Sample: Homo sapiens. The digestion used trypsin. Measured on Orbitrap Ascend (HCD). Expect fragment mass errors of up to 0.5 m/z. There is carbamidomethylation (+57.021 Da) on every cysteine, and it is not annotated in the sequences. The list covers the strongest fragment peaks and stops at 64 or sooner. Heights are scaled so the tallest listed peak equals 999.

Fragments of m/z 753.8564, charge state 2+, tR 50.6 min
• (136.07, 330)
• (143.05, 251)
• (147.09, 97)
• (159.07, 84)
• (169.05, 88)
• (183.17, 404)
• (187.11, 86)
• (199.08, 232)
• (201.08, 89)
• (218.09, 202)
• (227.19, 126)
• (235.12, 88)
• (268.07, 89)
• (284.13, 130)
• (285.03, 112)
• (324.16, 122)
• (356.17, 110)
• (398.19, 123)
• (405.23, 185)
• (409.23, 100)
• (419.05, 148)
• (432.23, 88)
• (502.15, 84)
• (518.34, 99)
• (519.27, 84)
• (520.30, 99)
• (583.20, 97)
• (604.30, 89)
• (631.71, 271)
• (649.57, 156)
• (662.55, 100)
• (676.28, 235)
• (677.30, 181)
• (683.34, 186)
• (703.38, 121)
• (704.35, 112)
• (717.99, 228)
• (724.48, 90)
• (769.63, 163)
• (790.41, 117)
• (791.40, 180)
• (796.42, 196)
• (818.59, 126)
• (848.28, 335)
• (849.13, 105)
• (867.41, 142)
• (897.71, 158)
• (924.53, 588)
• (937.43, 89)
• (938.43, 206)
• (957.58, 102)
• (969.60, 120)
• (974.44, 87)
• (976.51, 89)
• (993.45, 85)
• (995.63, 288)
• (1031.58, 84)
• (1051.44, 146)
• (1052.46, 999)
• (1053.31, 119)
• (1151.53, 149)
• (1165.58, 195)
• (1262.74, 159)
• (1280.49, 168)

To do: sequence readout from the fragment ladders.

With m/z 753.8564 and charge 2+, the precursor has a neutral mass of 1505.698 Da.

y ions: C-terminus first, starting mass water plus a proton (19.018):
y? 405.23: +386.21 = a gap that this step does not resolve
y? 520.30: +115.07 = D
y? 683.34: +163.04 = Y
y? 796.42: +113.08 = L/I
y? 867.41: +70.99 = A
y? 924.53: +57.12 = G
y? 995.63: +71.10 = A
y? 1052.46: +56.83 = G
y? 1165.58: +113.12 = L/I
y? 1262.74: +97.16 = P
MH+ exceeds the last y ion by 243.97, corresponding to tentatively D + E, or F + P, or L/I + M, or M(+15.99) + P, order unknown

Result: [243.97]PLGAGALYD[386.21], incomplete where a mass is shown. L = Leu or Ile.

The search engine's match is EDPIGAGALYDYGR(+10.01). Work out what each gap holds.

243.97 = ED (calculated 244.070)
386.21 = YGR(+10.01) (calculated 386.194)
Total: 1505.703 Da calculated, 1505.698 Da from the precursor.

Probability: 0.99
Interpreted peaks: {"136.07": "immonium Y", "227.19": "b2-H2O", "324.16": "b3-H2O", "405.23": "y3", "520.30": "y4", "583.20": "b6 or y11^2", "683.34": "y5", "796.42": "y6", "867.41": "y7", "924.53": "y8", "995.63": "y9", "1052.46": "y10", "1053.31": "y10 13C", "1165.58": "y11", "1262.74": "y12"}